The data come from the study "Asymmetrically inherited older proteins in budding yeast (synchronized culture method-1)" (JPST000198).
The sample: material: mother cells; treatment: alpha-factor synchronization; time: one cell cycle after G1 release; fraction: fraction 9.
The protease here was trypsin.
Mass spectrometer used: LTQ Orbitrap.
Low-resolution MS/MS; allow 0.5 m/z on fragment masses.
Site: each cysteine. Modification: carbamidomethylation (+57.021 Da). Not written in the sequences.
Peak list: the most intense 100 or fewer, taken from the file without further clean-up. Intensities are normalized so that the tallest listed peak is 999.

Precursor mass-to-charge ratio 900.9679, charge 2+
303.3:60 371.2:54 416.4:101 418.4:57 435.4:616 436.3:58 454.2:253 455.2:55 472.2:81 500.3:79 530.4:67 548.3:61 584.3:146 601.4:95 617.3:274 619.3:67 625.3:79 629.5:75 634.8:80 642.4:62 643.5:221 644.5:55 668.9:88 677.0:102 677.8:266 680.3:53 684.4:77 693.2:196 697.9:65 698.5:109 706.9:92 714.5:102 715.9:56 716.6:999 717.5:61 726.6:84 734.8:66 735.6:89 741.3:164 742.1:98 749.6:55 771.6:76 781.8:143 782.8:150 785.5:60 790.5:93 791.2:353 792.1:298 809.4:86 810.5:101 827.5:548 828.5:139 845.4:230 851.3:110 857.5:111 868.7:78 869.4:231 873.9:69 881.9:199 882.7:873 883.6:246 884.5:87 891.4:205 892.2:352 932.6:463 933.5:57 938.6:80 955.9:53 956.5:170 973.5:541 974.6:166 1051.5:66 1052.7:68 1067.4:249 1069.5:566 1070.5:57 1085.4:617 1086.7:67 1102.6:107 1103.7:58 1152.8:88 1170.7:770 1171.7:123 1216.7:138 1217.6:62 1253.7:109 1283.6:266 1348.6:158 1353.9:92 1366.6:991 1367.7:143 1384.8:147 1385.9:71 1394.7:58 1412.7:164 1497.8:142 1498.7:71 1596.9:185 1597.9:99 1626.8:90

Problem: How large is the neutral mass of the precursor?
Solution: Result 1799.921 Da; calc: (m/z − 1.00728) × 2.

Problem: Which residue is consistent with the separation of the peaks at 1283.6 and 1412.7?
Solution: Observed difference: 129.1. Matching residue: glutamate (E). Residue mass: 129.0.

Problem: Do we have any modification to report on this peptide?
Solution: Modifications to report: none.

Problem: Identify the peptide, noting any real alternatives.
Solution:
#1 FAGIEITHSEPAIPYR, high

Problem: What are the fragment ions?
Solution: 435.4 [y3] | 548.3 [y4] | 619.3 [y5] | 716.6 [y6] | 845.4 [y7] | 932.6 [y8] | 1069.5 [y9] | 1170.7 [y10] | 1283.6 [y11] | 642.4 [y11 2+] | 1412.7 [y12] | 706.9 [y12 2+] | 827.5 [y15 2+] | 869.4 [b8] | 956.5 [b9] | 1085.4 [b10] | 1253.7 [b12] | 1366.6 [b13] | 1626.8 [b15] | 530.4 [y4-H2O] | 601.4 [y5-H2O] | 1051.5 [y9-H2O] | 1394.7 [y12-H2O] | 371.2 [b4-H2O] | 500.3 [b5-H2O] | 714.5 [b7-H2O] | 851.3 [b8-H2O] | 938.6 [b9-H2O] | 1067.4 [b10-H2O] | 1348.6 [b13-H2O] | 892.2 [precursor-H2O 2+] | 436.3 [y3 isotope] | 717.5 [y6 isotope] | 933.5 [y8 isotope] | 1070.5 [y9 isotope] | 1171.7 [y10 isotope] | 1367.7 [b13 isotope]

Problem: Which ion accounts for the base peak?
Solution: Ion: y6. m/z: 716.6. Corresponds to the last 6 residues (PAIPYR), charge 1+.

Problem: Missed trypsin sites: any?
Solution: It has none.

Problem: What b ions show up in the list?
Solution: b8, b9, b10, b12, b13 and b15.

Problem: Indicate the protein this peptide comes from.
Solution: Ribosome assembly protein 1 (RIA1, P53893), residues 739 to 754.